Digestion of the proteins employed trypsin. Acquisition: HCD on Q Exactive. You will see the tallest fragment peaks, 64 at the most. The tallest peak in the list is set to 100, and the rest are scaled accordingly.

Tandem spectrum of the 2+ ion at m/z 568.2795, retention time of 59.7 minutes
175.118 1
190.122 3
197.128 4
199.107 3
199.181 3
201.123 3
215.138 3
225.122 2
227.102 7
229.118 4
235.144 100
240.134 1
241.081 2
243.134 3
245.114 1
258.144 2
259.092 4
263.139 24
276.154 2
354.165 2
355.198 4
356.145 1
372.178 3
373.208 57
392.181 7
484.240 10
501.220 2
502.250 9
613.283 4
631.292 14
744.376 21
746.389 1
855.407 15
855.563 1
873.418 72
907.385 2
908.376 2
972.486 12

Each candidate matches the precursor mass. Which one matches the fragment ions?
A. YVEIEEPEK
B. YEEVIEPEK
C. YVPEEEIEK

Option A. Matched b and y ions: 9 for A, 4 for B and 4 for C.

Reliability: 0.99
Ions assigned: int. EP-CO = 199.107, int. VE-CO = 201.123, int. EI-CO = 215.138, int. EI-H2O = 225.122, int. EP = 227.102, int. VE = 229.118, a2 = 235.144, int. EE-H2O = 241.081, int. EI = 243.134, y2-H2O = 258.144, int. EE = 259.092, b2 = 263.139, y2 = 276.154, int. EIE-H2O = 354.165, y3-H2O = 355.198, int. EEP = 356.145, int. EIE = 372.178, y3 = 373.208, b3 = 392.181, y4-H2O = 484.240, int. EIEE = 501.220, y4 = 502.250, y5-H2O = 613.283, y5 = 631.292, y6 = 744.376, y7-H2O = 855.407, y7 = 873.418, y8 = 972.486